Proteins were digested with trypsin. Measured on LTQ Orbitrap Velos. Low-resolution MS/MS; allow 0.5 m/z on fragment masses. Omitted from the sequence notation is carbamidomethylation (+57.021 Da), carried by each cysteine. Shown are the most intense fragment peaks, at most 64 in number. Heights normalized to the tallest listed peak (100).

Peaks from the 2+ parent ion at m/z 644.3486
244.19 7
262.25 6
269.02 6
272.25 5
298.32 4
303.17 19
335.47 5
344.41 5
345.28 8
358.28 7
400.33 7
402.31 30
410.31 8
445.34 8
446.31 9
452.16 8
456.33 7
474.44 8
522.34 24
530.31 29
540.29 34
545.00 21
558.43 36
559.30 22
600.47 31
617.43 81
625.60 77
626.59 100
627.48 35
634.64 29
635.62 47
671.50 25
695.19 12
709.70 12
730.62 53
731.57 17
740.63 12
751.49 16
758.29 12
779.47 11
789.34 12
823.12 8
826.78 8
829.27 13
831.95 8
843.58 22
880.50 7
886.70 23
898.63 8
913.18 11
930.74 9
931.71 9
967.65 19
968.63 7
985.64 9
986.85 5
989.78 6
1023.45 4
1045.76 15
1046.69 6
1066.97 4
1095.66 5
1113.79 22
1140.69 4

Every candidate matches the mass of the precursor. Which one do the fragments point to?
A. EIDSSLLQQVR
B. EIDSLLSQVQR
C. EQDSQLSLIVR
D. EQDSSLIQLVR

(B)

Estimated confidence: high, 99%
Peak annotations: y2 = 303.17; b3 = 358.28; y3 = 402.31; b4 = 445.34; y4 = 530.31; b5-H2O = 540.29; b5 = 558.43; y5-NH3 = 600.47; y5 = 617.43; parent-H2O^2 = 635.62; b6 = 671.50; y6 = 730.62; y6 13C = 731.57; b7-H2O = 740.63; y7 = 843.58; b8 = 886.70; y8 = 930.74; b9-H2O = 967.65; b9 = 985.64; y9 = 1045.76; y9 13C = 1046.69; b10-H2O = 1095.66; b10 = 1113.79; y10-H2O = 1140.69